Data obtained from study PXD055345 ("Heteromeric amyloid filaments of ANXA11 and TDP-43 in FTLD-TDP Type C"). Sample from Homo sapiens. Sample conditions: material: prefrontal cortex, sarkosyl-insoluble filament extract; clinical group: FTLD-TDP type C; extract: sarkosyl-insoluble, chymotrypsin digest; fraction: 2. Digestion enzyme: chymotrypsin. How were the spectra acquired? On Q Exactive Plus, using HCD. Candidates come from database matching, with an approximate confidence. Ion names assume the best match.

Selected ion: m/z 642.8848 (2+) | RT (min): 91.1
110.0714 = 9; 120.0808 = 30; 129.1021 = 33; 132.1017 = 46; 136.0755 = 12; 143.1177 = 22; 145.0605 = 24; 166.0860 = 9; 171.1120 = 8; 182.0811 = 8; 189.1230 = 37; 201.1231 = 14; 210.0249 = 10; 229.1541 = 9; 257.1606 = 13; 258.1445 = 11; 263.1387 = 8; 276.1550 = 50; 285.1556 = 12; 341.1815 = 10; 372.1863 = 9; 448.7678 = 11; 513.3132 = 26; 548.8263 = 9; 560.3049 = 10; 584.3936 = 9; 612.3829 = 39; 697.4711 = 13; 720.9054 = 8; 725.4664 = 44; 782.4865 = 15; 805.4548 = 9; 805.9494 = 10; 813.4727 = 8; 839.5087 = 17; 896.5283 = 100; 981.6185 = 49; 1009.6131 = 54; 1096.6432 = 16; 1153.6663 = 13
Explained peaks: y(1) +L (132.1017); y(2) +G (189.1230); y(3) +S (276.1550); y(7) (560.3049); b(5) (513.3132); b(6) +V (612.3829); b(7) +L (725.4664); b(8) +G (782.4865); b(9) +G (839.5087); b(10) +G (896.5283); b(10)^2+ (448.7678); b(11) +I (1009.6131); b(12) +S (1096.6432); b(12)^2+ (548.8263); b(13) +G (1153.6663); y(2)-H2O (171.1120); y(3)-H2O (258.1445); a(7) (697.4711); a(11) (981.6185); int. SG (145.0605); int. TV (201.1231); int. LGGG (285.1556)
ID: GRTVVVLGGGISGL [99%]
Mods: none | Theoretical neutral mass: 1283.7561 Da | Precursor error: -0.8 ppm | Bonds covered: 9 of 13 | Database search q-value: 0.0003 | Protein: Protoporphyrinogen oxidase (PPOX, P50336) | Species: Homo sapiens | Measured neutral mass: 1283.755 Da | Order not fixed by the main ion series: G1-V5